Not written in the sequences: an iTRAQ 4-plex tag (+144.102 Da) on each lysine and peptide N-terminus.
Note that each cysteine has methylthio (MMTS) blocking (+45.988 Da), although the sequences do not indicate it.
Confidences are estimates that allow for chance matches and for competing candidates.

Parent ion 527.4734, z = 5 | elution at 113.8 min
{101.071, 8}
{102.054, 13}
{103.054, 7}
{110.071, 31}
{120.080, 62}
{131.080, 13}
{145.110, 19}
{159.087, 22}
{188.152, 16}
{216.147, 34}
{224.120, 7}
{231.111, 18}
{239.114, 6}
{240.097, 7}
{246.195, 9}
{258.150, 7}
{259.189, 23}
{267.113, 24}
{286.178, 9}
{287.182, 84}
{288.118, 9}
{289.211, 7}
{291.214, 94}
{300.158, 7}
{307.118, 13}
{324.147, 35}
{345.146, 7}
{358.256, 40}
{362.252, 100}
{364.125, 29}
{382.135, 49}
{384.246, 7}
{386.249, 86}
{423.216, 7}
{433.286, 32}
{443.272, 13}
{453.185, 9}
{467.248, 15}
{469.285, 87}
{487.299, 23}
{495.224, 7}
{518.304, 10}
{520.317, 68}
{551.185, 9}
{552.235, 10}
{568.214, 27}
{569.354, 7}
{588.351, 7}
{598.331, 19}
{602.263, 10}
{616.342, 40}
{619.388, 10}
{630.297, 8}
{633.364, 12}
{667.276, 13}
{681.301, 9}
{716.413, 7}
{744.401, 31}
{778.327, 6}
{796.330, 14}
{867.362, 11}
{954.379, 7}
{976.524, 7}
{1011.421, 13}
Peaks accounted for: 362.252 y2; 291.214 y1; 469.285 b4-H2O; 386.249 b3; 287.182 b2; 520.317 y4; 120.080 F immonium; 382.135 int(HED); 616.342 b5; 358.256 a3; 324.147 int(WH); 216.147 b1; 433.286 y3; 744.401 b6; 110.071 H immonium; 364.125 int(HED-H2O); 568.214 int(WHED); 487.299 b4; 259.189 a2; 598.331 b5-H2O; 145.110 tag ion; 188.152 a1; 102.054 E immonium; 619.388 y5; 453.185 int(WHE); 288.118 int(SAE); 101.071 Q immonium; 423.216 int(VWH)
ID: AAVTEQFGSAEVWHEDLVSAAK
Probability correct: 99%
PTMs: only the fixed ones
Monoisotopic mass: 2632.3377 Da
Mass error: -2.7 ppm
Intensity explained: 75%
Bond coverage: 11 of 21
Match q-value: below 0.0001
Protein: superoxide dismutase (DN052_16265, A0A2W1KBL1)
Location: 96-117
Taxon: Acidithiobacillus ferrooxidans
Measured neutral mass: 2632.331 Da
Residues the ladder does not order: F7-L17

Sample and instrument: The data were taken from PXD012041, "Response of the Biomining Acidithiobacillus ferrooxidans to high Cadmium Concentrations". Sample species: Acidithiobacillus ferrooxidans ATCC 53993. Recorded for this sample: strain: ATCC 53993; material: cells; itraq mix: control (114), adapted to 100 mM CdSO4 (115), 60 min shock in 75 mM CdSO4 (116). Proteolysis: trypsin. For these measurements the instrument was TripleTOF 5600.